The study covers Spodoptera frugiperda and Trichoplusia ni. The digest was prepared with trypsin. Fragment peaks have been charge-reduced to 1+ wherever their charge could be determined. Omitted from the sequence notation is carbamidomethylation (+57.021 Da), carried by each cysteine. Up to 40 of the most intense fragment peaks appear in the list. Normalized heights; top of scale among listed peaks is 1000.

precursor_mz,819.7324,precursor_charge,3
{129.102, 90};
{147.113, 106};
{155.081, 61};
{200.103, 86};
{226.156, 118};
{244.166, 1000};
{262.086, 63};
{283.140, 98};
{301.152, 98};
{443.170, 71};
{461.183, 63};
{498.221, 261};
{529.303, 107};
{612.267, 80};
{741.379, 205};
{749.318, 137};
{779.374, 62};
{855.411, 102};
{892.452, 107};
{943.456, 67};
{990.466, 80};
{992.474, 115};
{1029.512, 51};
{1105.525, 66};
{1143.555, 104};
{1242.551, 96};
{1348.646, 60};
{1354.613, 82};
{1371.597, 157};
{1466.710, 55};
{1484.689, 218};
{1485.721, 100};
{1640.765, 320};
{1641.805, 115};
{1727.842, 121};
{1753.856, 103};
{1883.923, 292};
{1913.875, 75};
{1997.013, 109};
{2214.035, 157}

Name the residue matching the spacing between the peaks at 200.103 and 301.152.
Taking the difference yields 101.049, in agreement with threonine (T), residue mass 101.048.

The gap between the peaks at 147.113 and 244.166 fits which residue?
Taking the difference yields 97.053, in agreement with proline (P), residue mass 97.053.

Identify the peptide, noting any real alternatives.
AGATCIGVIEHDGAIHNPDGIDPK
Confidence: almost certain, 99%

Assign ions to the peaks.
129.102 y1-18, 147.113 y1, 200.103 b3, 226.156 y2-18, 244.166 y2, 262.086 int. TC, 283.140 b4-18, 301.152 b4, 443.170 b5-18, 461.183 b5, 498.221 int. PDGID, 529.303 y5, 741.379 y7, 855.411 y8, 992.474 y9, 1348.646 y13, 1485.721 y14, 1727.842 y16, 1883.923 y18, 1997.013 y19, 2214.035 b22

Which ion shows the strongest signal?
Assignment for m/z 244.166: y2, i.e. the last 2 residues (PK), charge 1+.

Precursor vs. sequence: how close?
Using the theoretical m/z of 819.7324, one obtains an error of 0.0 ppm.

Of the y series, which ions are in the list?
y1, y2, y5, y7, y8, y9, y13, y14, y16, y18 and y19.